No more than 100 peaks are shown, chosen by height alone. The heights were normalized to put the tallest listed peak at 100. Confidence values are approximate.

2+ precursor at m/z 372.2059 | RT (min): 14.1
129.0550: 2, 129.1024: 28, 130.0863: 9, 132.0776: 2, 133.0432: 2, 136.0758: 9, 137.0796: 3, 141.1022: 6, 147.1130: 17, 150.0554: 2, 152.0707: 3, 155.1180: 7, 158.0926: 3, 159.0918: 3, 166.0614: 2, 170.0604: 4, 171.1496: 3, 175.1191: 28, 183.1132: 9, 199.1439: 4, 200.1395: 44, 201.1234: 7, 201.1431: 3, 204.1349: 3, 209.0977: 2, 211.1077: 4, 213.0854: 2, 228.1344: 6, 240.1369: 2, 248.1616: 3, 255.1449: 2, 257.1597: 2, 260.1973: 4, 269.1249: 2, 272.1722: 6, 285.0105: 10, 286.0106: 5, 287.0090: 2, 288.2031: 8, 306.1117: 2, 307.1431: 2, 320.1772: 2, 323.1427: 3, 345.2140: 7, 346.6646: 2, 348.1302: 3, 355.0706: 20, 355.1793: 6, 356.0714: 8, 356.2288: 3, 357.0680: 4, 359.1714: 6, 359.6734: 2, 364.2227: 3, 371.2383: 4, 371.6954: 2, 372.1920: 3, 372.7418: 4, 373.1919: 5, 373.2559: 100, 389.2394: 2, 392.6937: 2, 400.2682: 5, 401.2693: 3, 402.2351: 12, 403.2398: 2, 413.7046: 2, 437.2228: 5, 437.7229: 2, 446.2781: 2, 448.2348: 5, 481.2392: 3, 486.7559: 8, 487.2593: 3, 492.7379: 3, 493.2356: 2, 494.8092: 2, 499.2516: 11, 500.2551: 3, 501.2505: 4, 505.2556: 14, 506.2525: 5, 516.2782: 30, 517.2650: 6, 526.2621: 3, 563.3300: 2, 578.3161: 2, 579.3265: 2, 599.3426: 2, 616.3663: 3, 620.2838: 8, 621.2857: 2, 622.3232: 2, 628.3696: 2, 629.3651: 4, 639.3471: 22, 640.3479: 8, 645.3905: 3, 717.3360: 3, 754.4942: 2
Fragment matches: {"147.1130": "y1 +K", "248.1616": "y2 +T", "345.2140": "y3 +P", "402.2351": "y4 +G", "516.2782": "y5 +N", "629.3651": "y6 +I", "228.1344": "b2 +NI", "129.1024": "y1-H2O", "130.0863": "y1-NH3", "499.2516": "y5-NH3", "211.1077": "b2-NH3", "200.1395": "a2", "269.1249": "internal NGP", "201.1431": "a2 13C", "403.2398": "y4 13C", "500.2551": "y5-NH3 13C"}
Putative peptide: NINGPTK
Confidence: near certain, 99%
Other possibilities: none found
Molecular formula: C31H54N10O11
Calculated mass: 742.3974 Da
Matched intensity: 28%
Bonds covered: 6 of 6
Species: Dicentrarchus labrax
Measured neutral mass: 742.397 Da
Probable co-eluting peptide: NQRPDGC[Carbamidomethyl]IR (3+), giving y1 175.1191, y2 288.2031, y3 448.2348, y4 505.2556, y5 620.2838, y6 717.3360

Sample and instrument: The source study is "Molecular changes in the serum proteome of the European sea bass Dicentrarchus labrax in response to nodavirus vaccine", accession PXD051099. The biological source of the sample is Dicentrarchus labrax. The digestion used trypsin. Instrument of acquisition: Orbitrap Exploris 480.